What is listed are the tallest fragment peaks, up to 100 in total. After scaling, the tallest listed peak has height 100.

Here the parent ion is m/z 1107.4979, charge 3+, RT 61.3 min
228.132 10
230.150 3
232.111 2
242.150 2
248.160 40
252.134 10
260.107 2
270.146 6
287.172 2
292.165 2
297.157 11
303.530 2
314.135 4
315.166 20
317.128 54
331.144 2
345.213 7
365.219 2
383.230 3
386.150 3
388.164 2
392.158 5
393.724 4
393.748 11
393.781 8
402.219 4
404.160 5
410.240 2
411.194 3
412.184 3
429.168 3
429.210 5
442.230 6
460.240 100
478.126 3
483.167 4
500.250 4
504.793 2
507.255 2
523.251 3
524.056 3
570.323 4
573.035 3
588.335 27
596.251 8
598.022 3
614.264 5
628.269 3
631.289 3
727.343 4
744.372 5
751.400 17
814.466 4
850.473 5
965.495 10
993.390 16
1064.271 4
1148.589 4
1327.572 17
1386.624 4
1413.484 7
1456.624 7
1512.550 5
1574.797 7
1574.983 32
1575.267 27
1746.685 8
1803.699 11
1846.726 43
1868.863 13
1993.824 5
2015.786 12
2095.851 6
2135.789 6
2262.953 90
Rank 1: GC[+57.0215]VLSNLNSLPATFTC[+57.0215]EESC[+57.0215]DDVYKPDTK
Estimated confidence: probable, 95%
PTMs: carbamidomethylation on C2, carbamidomethylation on C16 and carbamidomethylation on C20
Precursor mass error: +1.1 ppm
Explained intensity: 60%
Bond coverage: 13 of 28
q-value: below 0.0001
Source protein: Transmembrane protein (G4M062)
Position in protein: 47-75
Protein's organism: Schistosoma mansoni
Neutral mass: 3319.472 Da
Interpreted peaks: 248.160 -> y2, 460.240 -> y4, 588.335 -> y5, 751.400 -> y6, 850.473 -> y7, 965.495 -> y8, 1327.572 -> y11, 1456.624 -> y12, 1993.824 -> y16, 2262.953 -> y19, 317.128 -> b3, 631.289 -> b6, 744.372 -> b7, 230.150 -> y2-H2O, 442.230 -> y4-H2O, 570.323 -> y5-H2O, 614.264 -> b6-NH3, 727.343 -> b7-NH3, 228.132 -> int. NL, 232.111 -> int. C[+57.0215]V-CO, 252.134 -> int. PAT-H2O, 260.107 -> int. C[+57.0215]V, 270.146 -> int. PAT, 292.165 -> int. YK, 297.157 -> int. LSN-H2O, 314.135 -> int. PDT, 315.166 -> int. LSN, 383.230 -> int. LPAT, 429.210 -> int. SNLN, 478.126 -> int. SC[+57.0215]DD

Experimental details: Source organism: Schistosoma mansoni. Enzymatic digestion was performed using trypsin.